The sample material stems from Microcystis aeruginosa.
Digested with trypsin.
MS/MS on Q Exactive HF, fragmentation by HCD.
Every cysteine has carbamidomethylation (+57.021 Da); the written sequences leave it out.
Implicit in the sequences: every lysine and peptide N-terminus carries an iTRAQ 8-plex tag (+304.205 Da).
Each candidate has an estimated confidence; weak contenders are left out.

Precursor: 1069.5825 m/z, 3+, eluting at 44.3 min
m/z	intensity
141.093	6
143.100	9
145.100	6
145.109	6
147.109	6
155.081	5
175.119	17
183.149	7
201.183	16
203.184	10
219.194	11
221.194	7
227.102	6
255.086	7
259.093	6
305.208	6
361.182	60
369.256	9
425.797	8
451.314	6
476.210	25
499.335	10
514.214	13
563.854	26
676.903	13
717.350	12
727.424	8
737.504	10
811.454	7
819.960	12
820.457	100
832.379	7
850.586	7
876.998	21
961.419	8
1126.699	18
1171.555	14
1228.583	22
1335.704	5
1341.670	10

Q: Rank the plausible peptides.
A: KIFEPETADLLLGPLEDQIN(deam)GER
Chance of being right: 0.99

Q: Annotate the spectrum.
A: {"y1 +R": 175.12, "y3 +GE": 361.18, "y4 +N(deam)": 476.21, "y6 +QI": 717.35, "y7 +D": 832.38, "y8 +E": 961.42, "y10 +PL": 1171.56, "y11 +G": 1228.58, "y12 +L": 1341.67, "b1 +K": 737.50, "b1^2+": 369.26, "b2 +I": 850.59, "b2^2+": 425.80, "b3^2+ +F": 499.34, "b4 +E": 1126.70, "b4^2+": 563.85, "b6^2+ +PE": 676.90, "b7^2+ +T": 727.42, "b9^2+ +AD": 820.46, "b10^2+ +L": 877.00, "b9-H2O^2+": 811.45, "GP internal": 155.08, "EP internal": 227.10, "PETAD internal": 514.21}

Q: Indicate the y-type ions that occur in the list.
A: y1, y3, y4, y6, y7, y8, y10, y11 and y12.

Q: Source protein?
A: McnG protein (mcnG, B0JJX5), residues 188 to 210.

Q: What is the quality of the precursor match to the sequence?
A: The deviation from the calculated m/z of 1069.5850 is -2.3 ppm.